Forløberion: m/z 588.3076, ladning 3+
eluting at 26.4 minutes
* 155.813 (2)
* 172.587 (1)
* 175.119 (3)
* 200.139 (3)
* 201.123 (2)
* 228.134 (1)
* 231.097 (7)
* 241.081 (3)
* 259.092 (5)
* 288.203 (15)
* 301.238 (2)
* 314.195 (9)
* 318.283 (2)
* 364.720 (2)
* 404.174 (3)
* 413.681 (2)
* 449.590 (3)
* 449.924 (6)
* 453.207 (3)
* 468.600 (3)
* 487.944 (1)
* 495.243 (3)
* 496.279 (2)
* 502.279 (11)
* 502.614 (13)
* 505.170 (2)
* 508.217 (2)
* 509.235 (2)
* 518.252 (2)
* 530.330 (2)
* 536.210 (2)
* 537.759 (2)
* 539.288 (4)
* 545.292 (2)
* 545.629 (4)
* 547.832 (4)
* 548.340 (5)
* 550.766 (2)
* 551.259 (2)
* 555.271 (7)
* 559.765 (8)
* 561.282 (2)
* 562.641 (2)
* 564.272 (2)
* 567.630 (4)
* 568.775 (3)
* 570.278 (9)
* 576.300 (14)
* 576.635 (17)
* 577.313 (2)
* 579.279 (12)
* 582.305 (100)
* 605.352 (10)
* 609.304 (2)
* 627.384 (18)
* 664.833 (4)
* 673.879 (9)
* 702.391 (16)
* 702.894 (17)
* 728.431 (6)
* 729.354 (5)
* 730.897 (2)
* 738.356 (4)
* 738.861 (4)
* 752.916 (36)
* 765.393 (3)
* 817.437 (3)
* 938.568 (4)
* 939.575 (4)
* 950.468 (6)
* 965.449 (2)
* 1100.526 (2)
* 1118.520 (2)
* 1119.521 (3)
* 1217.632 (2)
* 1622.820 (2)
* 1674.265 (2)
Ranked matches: {"EETGHDRPLTPLELR": 0.99}
Molecular formula: C75H123N23O26
Monoisotopic mass: 1761.9010 Da
Precursor error: +0.0 ppm
Order not fixed by the main ion series: P8-L9, L12-E13
Fragment ions: y1 175.119, y2 288.203, y4 530.330, y5 627.384, y5²⁺ 314.195, y6 728.431, y6²⁺ 364.720, y8 938.568, y9²⁺ 547.832, y10²⁺ 605.352, y11²⁺ 673.879, y12²⁺ 702.391, y12³⁺ 468.600, y13²⁺ 752.916, y13³⁺ 502.279, y14²⁺ 817.437, y14³⁺ 545.292, b2 259.092, b10²⁺ 568.775, b13²⁺ 738.356, b2-H2O 241.081, b5-H2O 536.210, b7-H2O²⁺ 404.174, b10-H2O 1118.520, b10-H2O²⁺ 559.765, b12-H2O²⁺ 664.833, b13-H2O²⁺ 729.354, a2 231.097, precursor-H2O³⁺ 582.305, y13³⁺+i 502.614, y12²⁺+i 702.894, b13²⁺+i 738.861, y8+i 939.575

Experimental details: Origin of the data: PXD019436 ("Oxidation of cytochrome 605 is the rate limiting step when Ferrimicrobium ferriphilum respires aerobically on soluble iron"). Origin (species): Ferrimicrobium acidiphilum DSM 19497. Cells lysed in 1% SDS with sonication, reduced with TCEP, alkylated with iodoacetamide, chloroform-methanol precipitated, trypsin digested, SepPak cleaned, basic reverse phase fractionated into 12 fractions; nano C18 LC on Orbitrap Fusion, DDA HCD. Conditions of this sample: strain: DSM 19497; material: cells. Peptides were generated by digestion with trypsin. Instrument = Orbitrap Fusion; fragmentation = HCD.